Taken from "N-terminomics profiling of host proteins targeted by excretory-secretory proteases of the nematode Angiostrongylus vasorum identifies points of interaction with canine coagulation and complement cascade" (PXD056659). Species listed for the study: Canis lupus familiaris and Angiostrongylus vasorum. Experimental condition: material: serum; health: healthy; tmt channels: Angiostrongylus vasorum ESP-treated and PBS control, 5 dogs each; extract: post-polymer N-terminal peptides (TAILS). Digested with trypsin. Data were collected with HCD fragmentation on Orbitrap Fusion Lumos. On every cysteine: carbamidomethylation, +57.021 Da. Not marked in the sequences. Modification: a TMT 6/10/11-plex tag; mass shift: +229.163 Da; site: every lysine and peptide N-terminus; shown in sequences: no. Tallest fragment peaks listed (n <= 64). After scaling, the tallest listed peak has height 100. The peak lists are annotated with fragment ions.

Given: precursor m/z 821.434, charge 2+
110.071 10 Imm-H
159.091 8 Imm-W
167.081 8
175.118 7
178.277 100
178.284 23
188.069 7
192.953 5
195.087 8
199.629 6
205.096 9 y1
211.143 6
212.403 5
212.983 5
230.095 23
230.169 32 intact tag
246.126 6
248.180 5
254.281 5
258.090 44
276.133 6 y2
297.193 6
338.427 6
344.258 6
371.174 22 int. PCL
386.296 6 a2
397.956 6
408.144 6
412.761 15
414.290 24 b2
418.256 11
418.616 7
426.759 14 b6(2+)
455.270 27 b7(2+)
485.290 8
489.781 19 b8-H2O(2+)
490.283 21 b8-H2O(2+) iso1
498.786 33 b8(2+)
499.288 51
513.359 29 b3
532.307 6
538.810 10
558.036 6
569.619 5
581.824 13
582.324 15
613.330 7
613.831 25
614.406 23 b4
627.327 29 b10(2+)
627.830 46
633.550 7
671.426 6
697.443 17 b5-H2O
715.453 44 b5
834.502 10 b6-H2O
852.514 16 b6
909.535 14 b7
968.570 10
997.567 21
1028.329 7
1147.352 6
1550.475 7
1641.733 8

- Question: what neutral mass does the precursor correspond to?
  1640.853 Da [(m/z − 1.00728) × 2].

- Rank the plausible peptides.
  LAVTTHGSPCLAW
Confidence in the match: secure

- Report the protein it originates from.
  Prothrombin (F2, A0A8C0SEK6, Canis lupus), residues 225 to 237.

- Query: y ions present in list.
  y1 and y2.